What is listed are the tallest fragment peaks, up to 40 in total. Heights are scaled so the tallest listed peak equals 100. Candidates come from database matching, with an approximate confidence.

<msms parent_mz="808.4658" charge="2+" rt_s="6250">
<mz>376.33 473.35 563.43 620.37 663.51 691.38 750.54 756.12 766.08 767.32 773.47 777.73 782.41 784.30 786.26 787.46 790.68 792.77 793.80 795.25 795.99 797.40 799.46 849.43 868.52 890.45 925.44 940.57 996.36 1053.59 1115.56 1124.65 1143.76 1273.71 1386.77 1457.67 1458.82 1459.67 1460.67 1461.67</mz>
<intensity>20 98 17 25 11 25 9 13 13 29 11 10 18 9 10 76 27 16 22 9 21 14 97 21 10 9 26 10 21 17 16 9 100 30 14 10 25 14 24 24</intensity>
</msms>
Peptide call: (+229.16)-LGYQGTFFPK(+229.16) 99%
Modified residues: a TMT 6/10/11-plex tag on the N-terminus and a TMT 6/10/11-plex tag on K10
Elemental formula: C73[13C]8H120N14[15N]2O18
Matched intensity: 57%
Backbone bonds with an ion: 8 of 9
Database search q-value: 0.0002
Protein's organism: Mus musculus
Precursor neutral mass: 1614.917 Da
Annotated peaks: y1 376.33 | y2 473.35 | y3 620.37 | y4 767.32 | y5 868.52 | y6 925.44 | y7 1053.59 | y9 1273.71 | b3 563.43 | b4 691.38 | b6 849.43 | b7 996.36 | b8 1143.76 | a4 663.51 | a8 1115.56 | precursor-H2O^2 799.46

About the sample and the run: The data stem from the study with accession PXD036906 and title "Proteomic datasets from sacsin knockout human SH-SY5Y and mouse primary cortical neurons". The sample was taken from Mus musculus. Digested with trypsin. Precursor fragmentation: CID. The fragment scans are low resolution (about ±0.5 m/z).